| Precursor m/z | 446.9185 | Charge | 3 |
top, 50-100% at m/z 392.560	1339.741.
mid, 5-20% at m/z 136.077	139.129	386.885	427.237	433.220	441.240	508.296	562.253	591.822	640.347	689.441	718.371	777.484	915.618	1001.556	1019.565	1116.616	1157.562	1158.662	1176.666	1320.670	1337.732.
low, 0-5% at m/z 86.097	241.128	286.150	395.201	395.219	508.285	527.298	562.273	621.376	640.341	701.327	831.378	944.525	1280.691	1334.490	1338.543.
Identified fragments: 441.240 -> precursor-NH3 3+ | 777.484 -> y6 | 718.371 -> b5 | 562.253 -> b4 | 433.220 -> b3 | 591.822 -> y9 2+ | 1001.556 -> b8 | 136.077 -> imm. Y | 286.150 -> b2 | 527.298 -> y8 2+ | 944.525 -> b7 | 621.376 -> y5 | 508.285 -> y4 | 701.327 -> b5-NH3 | 86.097 -> imm. L/I | 395.201 -> y3
Interpretation: REFERLIGRY
Match probability: 0.99
Modifications: none; Chemical formula: C60H95N19O16; Calculated monoisotopic mass: 1337.7204 Da; Error: +9.9 ppm

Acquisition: The sample is from Homo sapiens. Conditions of this sample: strain: LCL 721.220; material: B-lymphoblast cell line; genotype: HLA-B*44:02 with tapasin; extract: MHC class I immunoaffinity purified peptides, acid eluted; fraction: 7. Digestion protocol: none (no protease). Spectra from TripleTOF 5600.